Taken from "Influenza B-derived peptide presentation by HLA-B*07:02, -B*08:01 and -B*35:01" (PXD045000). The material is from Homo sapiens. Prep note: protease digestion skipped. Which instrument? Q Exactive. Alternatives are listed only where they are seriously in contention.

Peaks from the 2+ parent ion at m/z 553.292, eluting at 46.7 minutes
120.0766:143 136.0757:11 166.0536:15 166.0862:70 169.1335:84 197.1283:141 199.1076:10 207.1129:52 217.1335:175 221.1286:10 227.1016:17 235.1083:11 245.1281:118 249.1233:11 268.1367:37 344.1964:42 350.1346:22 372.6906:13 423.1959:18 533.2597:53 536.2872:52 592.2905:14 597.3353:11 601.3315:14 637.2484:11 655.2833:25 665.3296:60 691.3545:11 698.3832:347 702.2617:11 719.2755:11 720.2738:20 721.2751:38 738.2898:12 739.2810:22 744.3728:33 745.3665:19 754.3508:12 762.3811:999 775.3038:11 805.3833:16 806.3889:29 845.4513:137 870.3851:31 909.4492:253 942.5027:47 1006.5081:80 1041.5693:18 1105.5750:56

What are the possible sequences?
{"VPFPEITRM[+15.9949]": "almost certain"}

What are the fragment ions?
166.0536 = y1; 169.1335 = a2; 197.1283 = b2; 199.1076 = int(PE-CO); 217.1335 = int(PF-CO); 227.1016 = int(PE); 245.1281 = int(PF); 344.1964 = b3; 372.6906 = y6-H2O^2; 423.1959 = y3; 536.2872 = y4; 597.3353 = int(PEITR); 601.3315 = y5-CH4SO; 665.3296 = y5; 698.3832 = y6-CH4SO; 744.3728 = y6-H2O; 762.3811 = y6; 845.4513 = y7-CH4SO; 909.4492 = y7; 942.5027 = y8-CH4SO; 1006.5081 = y8; 1105.5750 = p